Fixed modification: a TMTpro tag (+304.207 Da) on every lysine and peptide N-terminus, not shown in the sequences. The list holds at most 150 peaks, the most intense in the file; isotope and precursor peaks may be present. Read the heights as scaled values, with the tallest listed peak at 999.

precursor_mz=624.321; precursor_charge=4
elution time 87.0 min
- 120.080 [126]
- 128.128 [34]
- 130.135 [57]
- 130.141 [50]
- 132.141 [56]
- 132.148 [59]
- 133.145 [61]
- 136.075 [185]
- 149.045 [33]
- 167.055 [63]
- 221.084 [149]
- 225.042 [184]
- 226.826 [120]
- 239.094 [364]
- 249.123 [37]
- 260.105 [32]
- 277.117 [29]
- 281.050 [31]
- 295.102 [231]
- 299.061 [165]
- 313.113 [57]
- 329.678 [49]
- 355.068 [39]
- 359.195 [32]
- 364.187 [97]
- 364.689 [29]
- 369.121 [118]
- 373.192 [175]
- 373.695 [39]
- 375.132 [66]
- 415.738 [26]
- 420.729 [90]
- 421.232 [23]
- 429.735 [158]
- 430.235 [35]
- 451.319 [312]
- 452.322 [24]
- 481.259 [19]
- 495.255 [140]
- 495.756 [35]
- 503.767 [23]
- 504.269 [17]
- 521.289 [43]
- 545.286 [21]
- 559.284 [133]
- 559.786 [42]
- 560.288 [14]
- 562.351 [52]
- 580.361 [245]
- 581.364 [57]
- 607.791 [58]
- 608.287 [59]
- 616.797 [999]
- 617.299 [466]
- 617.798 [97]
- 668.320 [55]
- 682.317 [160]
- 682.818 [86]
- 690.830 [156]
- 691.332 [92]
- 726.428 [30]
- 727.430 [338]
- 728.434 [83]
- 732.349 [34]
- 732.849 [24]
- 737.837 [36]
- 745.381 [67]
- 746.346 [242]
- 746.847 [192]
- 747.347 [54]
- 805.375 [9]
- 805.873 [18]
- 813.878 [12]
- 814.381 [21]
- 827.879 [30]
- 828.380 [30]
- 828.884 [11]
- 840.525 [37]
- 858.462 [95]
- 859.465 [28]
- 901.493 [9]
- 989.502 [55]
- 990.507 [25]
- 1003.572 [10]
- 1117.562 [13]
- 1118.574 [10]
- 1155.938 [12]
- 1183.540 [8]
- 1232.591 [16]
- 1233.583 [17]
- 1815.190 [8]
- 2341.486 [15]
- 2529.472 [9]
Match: TDHSIMQDMQYIFEK - 99%
Formula: C98[13C]14H174N22[15N]4O33S2
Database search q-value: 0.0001
Taxon: Bdellovibrio bacteriovorus
Observed mass: 2493.255 Da
Order not shown by the fragments: T1-D2
Peak labels: y1 (451.32); y2 (580.36); y3 (727.43); y5 (1003.57); b2 (521.29); b3^2+ (329.68); b4 (745.38); b4^2+ (373.19); b5 (858.46); b5^2+ (429.74); b6 (989.50); b6^2+ (495.26); b7 (1117.56); b7^2+ (559.28); b8 (1232.59); b8^2+ (616.80); b9^2+ (682.32); b10^2+ (746.35); b11^2+ (827.88); y2-18 (562.35); b4-18^2+ (364.19); b5-18^2+ (420.73); b8-18^2+ (607.79); b8-17^2+ (608.29); b10-17^2+ (737.84); internal FE-28 (249.12); internal MQ (260.11); internal FE (277.12); internal MQD (375.13); imm(F) (120.08); imm(Y) (136.08); reporter (128.13); reporter (130.14); reporter (130.14); reporter (132.14); reporter (132.15); reporter (133.15); b4-18^2+ M+1 (364.69); b4^2+ M+1 (373.70); b5-18^2+ M+1 (421.23); b5^2+ M+1 (430.24); y1 M+1 (452.32); b6^2+ M+1 (495.76); b7^2+ M+1 (559.79); b7^2+ M+2 (560.29); y2 M+1 (581.36); b8^2+ M+1 (617.30); b8^2+ M+2 (617.80); b9^2+ M+1 (682.82); y3 M+1 (728.43); b10^2+ M+1 (746.85); b10^2+ M+2 (747.35); b11^2+ M+1 (828.38); b11^2+ M+2 (828.88); b5 M+1 (859.47); b6 M+1 (990.51); b7 M+1 (1118.57)

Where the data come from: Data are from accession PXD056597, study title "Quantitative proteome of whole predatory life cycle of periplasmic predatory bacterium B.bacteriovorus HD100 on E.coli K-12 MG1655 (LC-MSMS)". The sample was obtained from Bdellovibrio bacteriovorus HD100. Recorded for this sample: strain: HD100 and K-12 MG1655; material: cell pellet; genotype: wild type; medium: Ca/HEPES buffer. Protease for the digest: trypsin. Data were collected on Orbitrap Fusion Lumos.